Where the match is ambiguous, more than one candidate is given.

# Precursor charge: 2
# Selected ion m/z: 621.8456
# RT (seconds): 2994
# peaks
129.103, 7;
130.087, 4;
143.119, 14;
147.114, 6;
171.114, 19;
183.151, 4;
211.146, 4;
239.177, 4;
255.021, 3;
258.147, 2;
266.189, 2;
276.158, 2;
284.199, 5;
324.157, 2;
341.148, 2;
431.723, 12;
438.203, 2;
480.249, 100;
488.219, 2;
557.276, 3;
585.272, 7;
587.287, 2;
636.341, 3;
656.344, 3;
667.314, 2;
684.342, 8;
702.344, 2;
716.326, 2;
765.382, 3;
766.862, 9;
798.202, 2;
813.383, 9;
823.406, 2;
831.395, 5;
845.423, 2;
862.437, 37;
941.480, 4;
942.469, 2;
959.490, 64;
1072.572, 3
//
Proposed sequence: GILPPENFVEK, 99%
Molecular formula: C58H91N13O17
Calculated monoisotopic mass: 1241.6656 Da
Error: +8.9 ppm
Protein match: 4-aminobutyrate aminotransferase, mitochondrial (ABAT, P80404)
Position in protein: 132-142
Neutral mass: 1241.677 Da
Fragment annotation: [(480.249, "y8^2"), (959.490, "y8"), (862.437, "y7"), (171.114, "b2"), (143.119, "a2"), (431.723, "y7^2"), (684.342, "int PPENFV"), (129.103, "y1-H2O"), (585.272, "int PPENF"), (147.114, "y1"), (284.199, "b3"), (183.151, "int LP-CO"), (130.087, "y1-NH3"), (211.146, "int LP"), (941.480, "y8-H2O"), (636.341, "y5"), (765.382, "y6"), (1072.572, "y9"), (276.158, "y2"), (258.147, "y2-H2O"), (438.203, "int PPEN"), (942.469, "y8-NH3"), (587.287, "int PENFV"), (266.189, "b3-H2O"), (488.219, "int PENF"), (341.148, "int PEN"), (716.326, "int PENFVE"), (324.157, "int PPE")]

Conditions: The sample derives from Homo sapiens. Tandem mass spectra were obtained by HCD.